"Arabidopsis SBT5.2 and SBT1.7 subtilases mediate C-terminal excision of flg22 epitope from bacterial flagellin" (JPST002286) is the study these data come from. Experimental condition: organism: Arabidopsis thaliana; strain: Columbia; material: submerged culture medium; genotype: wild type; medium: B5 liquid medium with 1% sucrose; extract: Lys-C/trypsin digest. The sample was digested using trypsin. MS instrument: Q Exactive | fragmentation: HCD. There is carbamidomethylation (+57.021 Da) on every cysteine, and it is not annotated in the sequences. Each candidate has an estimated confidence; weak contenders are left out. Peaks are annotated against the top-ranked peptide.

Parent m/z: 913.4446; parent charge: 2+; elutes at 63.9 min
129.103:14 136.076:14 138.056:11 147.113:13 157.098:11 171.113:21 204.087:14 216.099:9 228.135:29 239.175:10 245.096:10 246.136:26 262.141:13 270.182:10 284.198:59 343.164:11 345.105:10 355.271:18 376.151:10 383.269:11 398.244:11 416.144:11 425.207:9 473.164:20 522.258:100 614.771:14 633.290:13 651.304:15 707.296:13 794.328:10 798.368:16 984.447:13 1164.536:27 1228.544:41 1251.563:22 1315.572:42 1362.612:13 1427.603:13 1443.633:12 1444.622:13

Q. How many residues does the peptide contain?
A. Its length is 15 residues.

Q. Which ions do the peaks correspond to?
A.
mz,ion
147.113,y(1) +K
262.141,y(2) +D
425.207,y(3) +Y
522.258,y(4) +P
651.304,y(5) +E
798.368,y(6) +F
984.447,y(7) +W
1228.544,y(9) +PM(+15.99)
614.771,y(9) 2+
1315.572,y(10) +S
1443.633,y(11) +Q
171.113,b(2) +IG
284.198,b(3) +I
383.269,b(4) +V
129.103,y(1)-H2O
633.290,y(5)-H2O
1164.536,y(9)-CH4SO
355.271,a(4)
216.099,QS internal
228.135,VQ internal
245.096,PM(+15.99) internal
270.182,GIV internal
376.151,PYD internal
398.244,GIVQ internal
136.076,immonium Y

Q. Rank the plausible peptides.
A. IGIVQSPM(+15.99)WFEPYDK [99%]

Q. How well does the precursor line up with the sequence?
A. Calc. m/z 913.4451, error -0.6 ppm.

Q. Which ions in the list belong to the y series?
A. y1, y2, y3, y4, y5, y6, y7, y9, y10 and y11.

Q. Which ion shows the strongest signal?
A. The annotation at m/z 522.258 is y(4), which stands for the last 4 residues (PYDK), charge 1+.